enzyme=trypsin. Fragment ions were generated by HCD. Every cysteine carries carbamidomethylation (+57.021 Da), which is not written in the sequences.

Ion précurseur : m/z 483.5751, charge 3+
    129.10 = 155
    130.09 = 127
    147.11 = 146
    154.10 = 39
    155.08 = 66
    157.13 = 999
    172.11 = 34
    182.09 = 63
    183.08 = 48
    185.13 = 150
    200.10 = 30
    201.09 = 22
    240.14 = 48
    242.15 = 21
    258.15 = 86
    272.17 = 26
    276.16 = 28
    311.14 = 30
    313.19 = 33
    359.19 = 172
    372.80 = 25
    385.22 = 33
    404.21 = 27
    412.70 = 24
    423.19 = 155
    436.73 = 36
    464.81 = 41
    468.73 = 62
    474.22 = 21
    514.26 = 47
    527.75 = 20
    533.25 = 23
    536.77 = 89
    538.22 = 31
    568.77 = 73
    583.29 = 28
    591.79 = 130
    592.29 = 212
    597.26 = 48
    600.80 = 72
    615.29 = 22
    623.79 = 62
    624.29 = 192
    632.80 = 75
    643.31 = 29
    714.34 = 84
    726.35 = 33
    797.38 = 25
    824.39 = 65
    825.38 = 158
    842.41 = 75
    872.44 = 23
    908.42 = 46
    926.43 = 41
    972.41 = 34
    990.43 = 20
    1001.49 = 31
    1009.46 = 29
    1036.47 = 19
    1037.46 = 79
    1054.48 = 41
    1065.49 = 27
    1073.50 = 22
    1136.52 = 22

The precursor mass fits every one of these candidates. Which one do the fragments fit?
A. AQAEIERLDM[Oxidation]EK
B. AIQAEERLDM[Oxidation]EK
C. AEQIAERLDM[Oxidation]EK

Candidate B: AIQAEERLDM[Oxidation]EK.

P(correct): 0.99
Fragment matches: 157.13 a2; 359.19 y3-CH4SO; 423.19 y3; 129.10 y1-H2O; 185.13 b2; 147.11 y1; 130.09 y1-NH3; 536.77 y9-CH4SO 2+; 258.15 y2-H2O; 632.80 y10 2+; 568.77 y9 2+; 600.80 y10-CH4SO 2+; 623.79 y10-H2O 2+; 468.73 y7 2+; 183.08 internal-AE-H2O; 514.26 internal-ERLD; 436.73 y7-CH4SO 2+; 172.11 internal-QA-CO; 313.19 b3; 385.22 internal-RLD; 1001.49 y8-CH4SO; 538.22 y4; 200.10 internal-QA; 276.16 y2; 404.21 y6 2+; 1065.49 y8; 533.25 y8 2+; 201.09 internal-AE; 242.15 internal-IQ; 474.22 y4-CH4SO